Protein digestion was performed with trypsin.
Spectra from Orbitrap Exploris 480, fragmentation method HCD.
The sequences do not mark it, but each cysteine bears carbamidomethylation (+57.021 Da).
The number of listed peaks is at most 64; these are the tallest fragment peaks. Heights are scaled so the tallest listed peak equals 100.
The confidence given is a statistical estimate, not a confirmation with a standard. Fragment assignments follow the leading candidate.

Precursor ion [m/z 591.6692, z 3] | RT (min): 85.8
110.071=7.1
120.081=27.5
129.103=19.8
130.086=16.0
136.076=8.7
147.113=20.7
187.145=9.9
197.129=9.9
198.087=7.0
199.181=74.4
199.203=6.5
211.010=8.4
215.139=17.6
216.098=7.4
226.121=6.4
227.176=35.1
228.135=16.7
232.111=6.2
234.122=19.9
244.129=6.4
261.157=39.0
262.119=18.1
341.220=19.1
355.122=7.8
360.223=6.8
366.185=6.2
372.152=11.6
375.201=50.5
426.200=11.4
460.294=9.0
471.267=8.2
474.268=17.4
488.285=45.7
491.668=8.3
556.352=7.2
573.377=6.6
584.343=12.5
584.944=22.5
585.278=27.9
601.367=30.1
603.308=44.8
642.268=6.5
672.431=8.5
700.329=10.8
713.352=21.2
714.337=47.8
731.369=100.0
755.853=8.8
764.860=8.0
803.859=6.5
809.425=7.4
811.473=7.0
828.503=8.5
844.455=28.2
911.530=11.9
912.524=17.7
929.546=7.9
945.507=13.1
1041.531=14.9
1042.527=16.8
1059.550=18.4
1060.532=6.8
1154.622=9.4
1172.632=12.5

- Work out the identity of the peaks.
  immonium F (120.081), y1-H2O (129.103), y1-NH3 (130.086), y1 (147.113), int. TL-CO (187.145), int. TL-H2O (197.129), int. NT-H2O (198.087), a2 (199.181), int. TL (215.139), int. NT (216.098), b2 (227.176), int. LN (228.135), int. NF-CO (234.122), y2-NH3 (244.129), y2 (261.157), int. NF (262.119), b3 (341.220), y3 (360.223), y6^2+ (366.185), int. QEN (372.152), int. LNF (375.201), a4 (460.294), b4-NH3 (471.267), y4 (474.268), b4 (488.285), a5 (573.377), b5-NH3 (584.343), b5 (601.367), y5 (603.308), y6-H2O (713.352), y6-NH3 (714.337), y6 (731.369), b7-NH3 (811.473), b7 (828.503), y7 (844.455), b8-H2O (911.530), b8-NH3 (912.524), b8 (929.546), y8 (945.507), y9-H2O (1041.531), y9-NH3 (1042.527), y9 (1059.550), y10-H2O (1154.622), y10 (1172.632)

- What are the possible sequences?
  #1 ILNFLLNTLQENVNK - confident

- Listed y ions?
  y1, y2, y3, y4, y5, y6, y7, y8, y9 and y10.

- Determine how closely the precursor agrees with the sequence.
  The theoretical value, m/z 591.6684, yields a relative error of +1.4 ppm.